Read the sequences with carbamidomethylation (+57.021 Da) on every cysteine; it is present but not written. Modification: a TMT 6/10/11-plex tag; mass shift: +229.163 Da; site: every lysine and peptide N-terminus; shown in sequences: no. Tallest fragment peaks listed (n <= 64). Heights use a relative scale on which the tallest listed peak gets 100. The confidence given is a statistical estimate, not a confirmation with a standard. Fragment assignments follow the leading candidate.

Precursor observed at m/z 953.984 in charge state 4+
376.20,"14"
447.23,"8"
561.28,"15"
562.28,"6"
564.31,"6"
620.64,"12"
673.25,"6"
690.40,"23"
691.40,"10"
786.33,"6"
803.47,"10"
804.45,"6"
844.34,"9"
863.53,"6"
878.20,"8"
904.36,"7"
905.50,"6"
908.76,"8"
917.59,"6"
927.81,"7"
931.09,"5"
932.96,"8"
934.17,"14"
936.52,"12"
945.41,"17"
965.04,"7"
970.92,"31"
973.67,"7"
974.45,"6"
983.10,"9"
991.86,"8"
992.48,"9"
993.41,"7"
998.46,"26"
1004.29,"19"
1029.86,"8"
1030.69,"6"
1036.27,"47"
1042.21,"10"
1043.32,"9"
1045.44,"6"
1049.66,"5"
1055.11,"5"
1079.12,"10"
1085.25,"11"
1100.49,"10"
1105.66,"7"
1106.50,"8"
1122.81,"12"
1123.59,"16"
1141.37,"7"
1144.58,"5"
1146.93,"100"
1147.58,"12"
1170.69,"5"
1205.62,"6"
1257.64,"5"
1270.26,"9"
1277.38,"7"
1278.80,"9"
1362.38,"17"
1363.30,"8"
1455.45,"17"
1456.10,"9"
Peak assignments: y1 376.20 | y2 447.23 | y3 561.28 | y4 690.40 | y5 803.47 | y6 904.36 | y15^2 934.17 | y18^2 1105.66 | b5 844.34 | b8 1144.58 | b9 1257.64 | b15^2 973.67 | b18^2 1122.81 | y4-NH3 673.25 | y5-NH3 786.33 | y3 iso1 562.28 | y4 iso1 691.40 | y5 iso1 804.45
Match: EEQEVQATLESEEVDLNAGLHGNWTLENAK with an M+1 precursor
Reliability: doubtful, 35%
Lower-ranked matches: EEQEVQATLESEEVDLNAGLHGN[+0.9840]WTLENAK (doubtful, 35%); EEQEVQATLESEEVDLN[+0.9840]AGLHGNWTLENAK (doubtful, 10%); other (doubtful, 20%)
Neutral mass: 3811.907 Da (M+1 peak)

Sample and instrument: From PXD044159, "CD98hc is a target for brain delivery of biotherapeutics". The sample analysed here came from Homo sapiens. For digestion, trypsin was used. Mass spectrometer: Orbitrap Fusion. Fragmentation method: CID. Fragment tolerance: 0.5 m/z.